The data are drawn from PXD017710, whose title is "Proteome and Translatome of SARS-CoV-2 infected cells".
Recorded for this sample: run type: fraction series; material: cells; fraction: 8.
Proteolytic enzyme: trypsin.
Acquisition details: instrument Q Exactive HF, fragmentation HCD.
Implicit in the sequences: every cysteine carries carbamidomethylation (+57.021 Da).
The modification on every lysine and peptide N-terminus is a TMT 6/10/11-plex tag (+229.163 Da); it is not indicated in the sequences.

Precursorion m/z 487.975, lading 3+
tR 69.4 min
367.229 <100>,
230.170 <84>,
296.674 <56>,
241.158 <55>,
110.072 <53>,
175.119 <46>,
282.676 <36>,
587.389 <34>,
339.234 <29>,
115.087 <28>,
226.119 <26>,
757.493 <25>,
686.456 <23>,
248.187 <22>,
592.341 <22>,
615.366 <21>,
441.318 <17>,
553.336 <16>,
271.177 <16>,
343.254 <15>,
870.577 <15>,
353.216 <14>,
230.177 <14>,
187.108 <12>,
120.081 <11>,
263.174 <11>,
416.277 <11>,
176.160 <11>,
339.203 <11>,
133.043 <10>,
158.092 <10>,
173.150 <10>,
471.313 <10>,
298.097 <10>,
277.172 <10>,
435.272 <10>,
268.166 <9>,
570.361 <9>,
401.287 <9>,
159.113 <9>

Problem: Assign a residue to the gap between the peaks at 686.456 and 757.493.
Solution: The spacing of 71.037 matches alanine (A), whose residue mass is 71.037.

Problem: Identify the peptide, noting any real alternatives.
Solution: HPQLAVSVILR 99%

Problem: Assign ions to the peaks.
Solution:
immonium H: 110.072
y1-NH3: 158.092
internal VS-CO: 159.113
y1: 175.119
internal VS: 187.108
internal PQ: 226.119
intact tag: 230.170
y2-NH3: 271.177
b3++: 296.674
internal PQL: 339.203
a1: 339.234
b4++: 353.216
b1: 367.229
y3: 401.287
y5-NH3: 570.361
y5: 587.389
b3: 592.341
y6: 686.456
y7: 757.493
y8: 870.577

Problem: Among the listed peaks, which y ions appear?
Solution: y1, y3, y5, y6, y7 and y8.

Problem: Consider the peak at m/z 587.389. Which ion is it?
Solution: The signal at m/z 587.389 corresponds to y5, namely the last 5 residues (SVILR), charge 1+.